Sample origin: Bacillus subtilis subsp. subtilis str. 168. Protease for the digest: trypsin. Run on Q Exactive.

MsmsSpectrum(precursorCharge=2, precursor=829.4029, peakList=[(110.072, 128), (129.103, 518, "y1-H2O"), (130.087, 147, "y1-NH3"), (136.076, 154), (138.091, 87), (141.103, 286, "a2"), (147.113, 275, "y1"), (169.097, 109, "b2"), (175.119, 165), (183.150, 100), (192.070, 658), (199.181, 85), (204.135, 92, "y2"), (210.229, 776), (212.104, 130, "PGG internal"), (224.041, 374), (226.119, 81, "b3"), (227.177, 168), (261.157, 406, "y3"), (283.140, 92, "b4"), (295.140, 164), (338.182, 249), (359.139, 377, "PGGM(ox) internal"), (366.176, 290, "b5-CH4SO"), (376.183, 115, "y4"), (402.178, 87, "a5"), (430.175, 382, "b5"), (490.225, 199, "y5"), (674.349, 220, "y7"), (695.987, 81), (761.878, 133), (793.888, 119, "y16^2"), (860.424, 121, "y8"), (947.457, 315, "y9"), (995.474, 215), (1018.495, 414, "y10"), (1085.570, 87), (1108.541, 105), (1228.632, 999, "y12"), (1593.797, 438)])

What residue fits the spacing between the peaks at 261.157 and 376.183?
A gap of 115.026 fits aspartate (D), residue mass 115.027.

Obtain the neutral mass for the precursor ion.
Result 1656.791 Da; calc: (m/z − 1.00728) × 2.

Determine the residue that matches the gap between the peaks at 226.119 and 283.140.
The gap amounts to 57.021; the matching residue is glycine (G) at residue mass 57.021.

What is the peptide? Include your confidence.
APGGM(ox)PIASWALNDGGK [very strong, 99%]

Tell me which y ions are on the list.
y1, y2, y3, y4, y5, y7, y8, y9, y10, y12 and y16.

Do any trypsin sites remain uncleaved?
Zero missed sites.

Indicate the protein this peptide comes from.
Uncharacterized protein YwcH (ywcH, P39606), residues 109 to 125.